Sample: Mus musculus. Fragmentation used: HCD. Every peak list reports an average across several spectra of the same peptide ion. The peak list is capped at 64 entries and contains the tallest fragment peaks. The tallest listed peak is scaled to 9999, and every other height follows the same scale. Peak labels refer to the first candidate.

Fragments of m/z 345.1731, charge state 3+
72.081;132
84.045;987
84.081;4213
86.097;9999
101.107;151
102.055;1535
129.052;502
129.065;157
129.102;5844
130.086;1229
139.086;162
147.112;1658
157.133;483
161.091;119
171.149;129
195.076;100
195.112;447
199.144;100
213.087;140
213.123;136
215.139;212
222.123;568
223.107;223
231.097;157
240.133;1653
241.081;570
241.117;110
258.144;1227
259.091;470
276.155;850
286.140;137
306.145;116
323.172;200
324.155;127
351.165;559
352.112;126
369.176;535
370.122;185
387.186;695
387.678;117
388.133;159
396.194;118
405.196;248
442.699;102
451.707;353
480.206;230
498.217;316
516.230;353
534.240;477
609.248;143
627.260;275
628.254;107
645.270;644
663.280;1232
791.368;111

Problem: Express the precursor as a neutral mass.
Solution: First m/z − 1.00728, then × 3: 1032.497 Da.

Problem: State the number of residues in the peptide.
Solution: The peptide is 8 residues long.

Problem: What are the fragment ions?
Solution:
* 147.11 = y1 +K
* 276.16 = y2 +E
* 405.20 = y3 +E
* 534.24 = y4 +E
* 663.28 = y5 +E
* 791.37 = y6 +K
* 396.19 = y6^2
* 129.10 = y1-H2O
* 130.09 = y1-NH3
* 258.14 = y2-H2O
* 387.19 = y3-H2O
* 516.23 = y4-H2O
* 645.27 = y5-H2O
* 387.68 = y6-NH3^2
* 451.71 = y7-H2O^2
* 215.14 = a2
* 231.10 = int(EE-CO)
* 241.08 = int(EE-H2O)
* 259.09 = int(EE)
* 370.12 = int(EEE-H2O)
* 388.13 = int(EEE)
* 84.05 = immonium E-H2O
* 84.08 = immonium K-NH3
* 86.10 = immonium L/I
* 101.11 = immonium K
* 102.06 = immonium E

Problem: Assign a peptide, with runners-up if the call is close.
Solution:
1. IEKEEEEK [confident]

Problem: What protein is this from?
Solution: Golgi resident protein GCP60 (Acbd3, Q8BMP6), residues 178 to 185.

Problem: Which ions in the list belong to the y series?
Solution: y1, y2, y3, y4, y5 and y6.

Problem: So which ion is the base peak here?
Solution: The ion observed at m/z 86.097 is immonium L/I. It represents the immonium ion of leucine or isoleucine.